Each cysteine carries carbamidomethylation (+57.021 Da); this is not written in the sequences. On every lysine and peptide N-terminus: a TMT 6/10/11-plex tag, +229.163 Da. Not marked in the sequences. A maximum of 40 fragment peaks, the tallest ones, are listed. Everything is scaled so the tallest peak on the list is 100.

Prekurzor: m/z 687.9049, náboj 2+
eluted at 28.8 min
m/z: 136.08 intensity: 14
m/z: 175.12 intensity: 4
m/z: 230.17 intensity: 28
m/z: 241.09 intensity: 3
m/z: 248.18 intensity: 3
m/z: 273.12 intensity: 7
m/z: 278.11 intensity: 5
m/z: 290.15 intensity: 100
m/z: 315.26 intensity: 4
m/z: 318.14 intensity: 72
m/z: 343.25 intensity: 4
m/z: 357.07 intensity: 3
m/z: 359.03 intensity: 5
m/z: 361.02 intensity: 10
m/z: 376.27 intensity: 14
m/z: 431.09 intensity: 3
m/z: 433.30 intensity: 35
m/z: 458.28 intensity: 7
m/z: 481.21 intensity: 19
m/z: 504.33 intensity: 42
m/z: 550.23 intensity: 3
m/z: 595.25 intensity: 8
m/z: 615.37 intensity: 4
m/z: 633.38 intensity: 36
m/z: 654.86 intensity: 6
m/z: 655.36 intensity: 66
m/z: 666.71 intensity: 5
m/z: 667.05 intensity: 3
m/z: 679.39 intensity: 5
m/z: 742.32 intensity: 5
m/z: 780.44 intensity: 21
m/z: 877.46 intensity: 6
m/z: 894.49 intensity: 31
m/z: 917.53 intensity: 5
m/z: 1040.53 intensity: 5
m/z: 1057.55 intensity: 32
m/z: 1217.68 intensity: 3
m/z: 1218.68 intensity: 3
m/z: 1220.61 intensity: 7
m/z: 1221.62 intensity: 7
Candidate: IDALNENK - good, 90%
Elemental formula: C54[13C]8H105N13[15N]2O19
Monoisotopic mass: 1373.7920 Da
Mass error: +2.3 ppm
Explained intensity: 10%
Bond coverage: 3 of 7
From protein: Beta-lactoglobulin (LGB, P02754)
Protein positions: 100-107
Assignments:
y1	376.27
y6	917.53
b1	343.25
b2	458.28
a1	315.26
precursor-17^2	679.39
tag ion	230.17

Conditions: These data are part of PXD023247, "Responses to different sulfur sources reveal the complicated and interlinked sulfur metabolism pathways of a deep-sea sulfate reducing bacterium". Source species: Oceanidesulfovibrio marinus. Recorded for this sample: run type: fraction series; strain: CS1; material: cells. The digest was prepared with trypsin. Acquisition details: instrument Q Exactive Plus, fragmentation HCD.